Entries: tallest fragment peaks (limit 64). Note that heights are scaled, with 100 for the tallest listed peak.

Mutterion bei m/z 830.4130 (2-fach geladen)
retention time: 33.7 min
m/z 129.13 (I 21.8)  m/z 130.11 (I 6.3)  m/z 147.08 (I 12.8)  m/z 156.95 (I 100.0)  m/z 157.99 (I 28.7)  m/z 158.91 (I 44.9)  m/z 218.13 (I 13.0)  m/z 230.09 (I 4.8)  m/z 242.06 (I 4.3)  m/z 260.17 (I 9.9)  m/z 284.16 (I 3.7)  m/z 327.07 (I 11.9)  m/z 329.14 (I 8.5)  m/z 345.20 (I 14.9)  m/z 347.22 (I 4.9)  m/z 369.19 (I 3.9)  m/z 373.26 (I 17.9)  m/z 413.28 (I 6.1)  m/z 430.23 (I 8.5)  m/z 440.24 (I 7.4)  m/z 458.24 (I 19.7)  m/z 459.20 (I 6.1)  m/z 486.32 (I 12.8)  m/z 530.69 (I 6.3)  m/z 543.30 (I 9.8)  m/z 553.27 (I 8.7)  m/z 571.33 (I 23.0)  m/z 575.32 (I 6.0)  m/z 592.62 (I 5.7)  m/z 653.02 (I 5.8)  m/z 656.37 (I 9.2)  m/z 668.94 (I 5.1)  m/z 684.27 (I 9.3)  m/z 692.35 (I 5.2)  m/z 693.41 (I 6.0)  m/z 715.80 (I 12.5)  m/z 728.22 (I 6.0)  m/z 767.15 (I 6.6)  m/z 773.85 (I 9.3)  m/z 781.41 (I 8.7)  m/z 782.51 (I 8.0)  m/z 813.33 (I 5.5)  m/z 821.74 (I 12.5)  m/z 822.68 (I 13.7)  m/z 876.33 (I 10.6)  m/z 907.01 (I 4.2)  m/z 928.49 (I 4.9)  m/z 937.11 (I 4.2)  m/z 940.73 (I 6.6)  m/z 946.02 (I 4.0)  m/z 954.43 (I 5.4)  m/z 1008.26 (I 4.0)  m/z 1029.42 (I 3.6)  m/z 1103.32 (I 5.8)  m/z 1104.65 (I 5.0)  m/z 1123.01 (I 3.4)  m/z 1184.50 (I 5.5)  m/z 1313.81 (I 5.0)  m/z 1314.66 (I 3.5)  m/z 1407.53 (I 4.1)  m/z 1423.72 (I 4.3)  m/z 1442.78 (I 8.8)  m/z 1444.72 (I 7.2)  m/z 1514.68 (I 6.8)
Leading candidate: NDVERLQLSEEEAK (99%)
Elemental formula: C68H114N20O28 | Taxon: Mus musculus | Measured neutral mass: 1658.811 Da | Order not fixed by the main ion series: R5-L8, S9-E11
Matched peaks:
m/z 129.13 (I 21.8) [y1-H2O]  m/z 130.11 (I 6.3) [?]  m/z 147.08 (I 12.8) [y1]  m/z 156.95 (I 100.0) [?]  m/z 157.99 (I 28.7) [?]  m/z 158.91 (I 44.9) [?]  m/z 218.13 (I 13.0) [y2]  m/z 230.09 (I 4.8) [b2]  m/z 242.06 (I 4.3) [?]  m/z 260.17 (I 9.9) [?]  m/z 284.16 (I 3.7) [?]  m/z 327.07 (I 11.9) [?]  m/z 329.14 (I 8.5) [b3]  m/z 345.20 (I 14.9) [?]  m/z 347.22 (I 4.9) [y3]  m/z 369.19 (I 3.9) [?]  m/z 373.26 (I 17.9) [?]  m/z 413.28 (I 6.1) [?]  m/z 430.23 (I 8.5) [a4]  m/z 440.24 (I 7.4) [b4-H2O]  m/z 458.24 (I 19.7) [b4]  m/z 459.20 (I 6.1) [?]  m/z 486.32 (I 12.8) [?]  m/z 530.69 (I 6.3) [?]  m/z 543.30 (I 9.8) [?]  m/z 553.27 (I 8.7) [?]  m/z 571.33 (I 23.0) [?]  m/z 575.32 (I 6.0) [?]  m/z 592.62 (I 5.7) [?]  m/z 653.02 (I 5.8) [?]  m/z 656.37 (I 9.2) [?]  m/z 668.94 (I 5.1) [?]  m/z 684.27 (I 9.3) [?]  m/z 692.35 (I 5.2) [y6]  m/z 693.41 (I 6.0) [?]  m/z 715.80 (I 12.5) [y12++]  m/z 728.22 (I 6.0) [?]  m/z 767.15 (I 6.6) [?]  m/z 773.85 (I 9.3) [y13++]  m/z 781.41 (I 8.7) [?]  m/z 782.51 (I 8.0) [?]  m/z 813.33 (I 5.5) [?]  m/z 821.74 (I 12.5) [parent-H2O++]  m/z 822.68 (I 13.7) [?]  m/z 876.33 (I 10.6) [?]  m/z 907.01 (I 4.2) [?]  m/z 928.49 (I 4.9) [?]  m/z 937.11 (I 4.2) [?]  m/z 940.73 (I 6.6) [?]  m/z 946.02 (I 4.0) [?]  m/z 954.43 (I 5.4) [?]  m/z 1008.26 (I 4.0) [?]  m/z 1029.42 (I 3.6) [y9-NH3]  m/z 1103.32 (I 5.8) [?]  m/z 1104.65 (I 5.0) [?]  m/z 1123.01 (I 3.4) [?]  m/z 1184.50 (I 5.5) [?]  m/z 1313.81 (I 5.0) [?]  m/z 1314.66 (I 3.5) [?]  m/z 1407.53 (I 4.1) [?]  m/z 1423.72 (I 4.3) [?]  m/z 1442.78 (I 8.8) [b12]  m/z 1444.72 (I 7.2) [?]  m/z 1514.68 (I 6.8) [?]

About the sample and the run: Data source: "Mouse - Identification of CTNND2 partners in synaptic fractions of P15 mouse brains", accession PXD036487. The origin of the sample is Mus musculus. The sample: strain: Swiss; material: brain synaptic membrane fraction; time: postnatal day 15. Proteolysis: trypsin. Peptides were fragmented with HCD and the spectra were recorded on Orbitrap Fusion. The fragment scans are low resolution (about ±0.5 m/z).